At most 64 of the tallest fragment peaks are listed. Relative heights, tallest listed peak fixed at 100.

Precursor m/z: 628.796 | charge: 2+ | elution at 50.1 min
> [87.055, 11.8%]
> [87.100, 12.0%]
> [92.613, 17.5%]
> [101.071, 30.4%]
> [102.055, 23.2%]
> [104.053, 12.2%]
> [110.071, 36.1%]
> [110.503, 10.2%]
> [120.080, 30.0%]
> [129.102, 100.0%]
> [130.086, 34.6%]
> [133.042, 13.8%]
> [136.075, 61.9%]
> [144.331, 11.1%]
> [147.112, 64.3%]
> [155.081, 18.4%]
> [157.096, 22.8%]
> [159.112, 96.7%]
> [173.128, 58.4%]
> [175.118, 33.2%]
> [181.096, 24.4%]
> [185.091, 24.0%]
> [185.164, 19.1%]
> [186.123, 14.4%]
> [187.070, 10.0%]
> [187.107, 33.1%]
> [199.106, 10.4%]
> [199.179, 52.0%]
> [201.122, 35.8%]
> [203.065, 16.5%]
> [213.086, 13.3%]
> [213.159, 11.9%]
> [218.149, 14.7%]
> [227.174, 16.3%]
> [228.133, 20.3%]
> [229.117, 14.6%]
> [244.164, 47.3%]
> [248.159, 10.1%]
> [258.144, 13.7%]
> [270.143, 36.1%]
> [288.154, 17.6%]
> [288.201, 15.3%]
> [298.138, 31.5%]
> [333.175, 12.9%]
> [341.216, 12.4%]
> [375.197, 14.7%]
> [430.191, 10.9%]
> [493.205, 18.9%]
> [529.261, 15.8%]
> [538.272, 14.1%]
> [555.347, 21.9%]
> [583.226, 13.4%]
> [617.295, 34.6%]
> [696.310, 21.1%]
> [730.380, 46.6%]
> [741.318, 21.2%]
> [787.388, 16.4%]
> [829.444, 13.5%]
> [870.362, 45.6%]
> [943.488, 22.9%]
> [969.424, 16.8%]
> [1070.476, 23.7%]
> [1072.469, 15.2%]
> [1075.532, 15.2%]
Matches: {"SVTVETFC[Carbamidomethyl]GEK": 0.99}
Monoisotopic mass: 1255.5755 Da
Explained intensity: 37%
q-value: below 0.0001
Taxon: Sparus aurata
Observed mass: 1255.577 Da
Residues whose order the peaks leave open: S1-V2, T6-F7, G9-E10
Explained peaks: y1 147.112; y3 333.175; y4 493.205; y6 741.318; y7 870.362; y8 969.424; y9 1070.476; b2 187.107; b3 288.154; y1-H2O 129.102; y1-NH3 130.086; y2-H2O 258.144; b3-H2O 270.143; a2 159.112; Imm-E 102.055; Imm-F 120.080; Imm-C(cam) 133.042

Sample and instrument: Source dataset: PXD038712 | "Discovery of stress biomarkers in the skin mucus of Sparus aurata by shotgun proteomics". The material is from Sparus aurata. The sample: material: skin mucus; treatment: hypoxia. Peptides were generated by digestion with trypsin. Acquisition was done on Q Exactive.